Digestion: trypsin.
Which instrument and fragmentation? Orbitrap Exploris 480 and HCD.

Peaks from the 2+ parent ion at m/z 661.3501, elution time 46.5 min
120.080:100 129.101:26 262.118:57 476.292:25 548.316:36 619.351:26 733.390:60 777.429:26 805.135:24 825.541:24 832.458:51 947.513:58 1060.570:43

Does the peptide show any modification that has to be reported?
No modification to report.

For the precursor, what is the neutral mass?
The expression (m/z − 1.00728) × 2 evaluates to 1320.686 Da.

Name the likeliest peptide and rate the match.
FNLDVNAPIYR
ID confidence: very strong, 99%
Lower-ranked matches: none close

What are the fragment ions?
120.080 is immonium F; 262.118 is b2; 548.316 is y4; 619.351 is y5; 733.390 is y6; 832.458 is y7; 1060.570 is y9

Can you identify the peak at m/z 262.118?
What appears at m/z 262.118 is b2, namely the first 2 residues (FN), charge 1+.

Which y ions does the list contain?
y4, y5, y6, y7 and y9.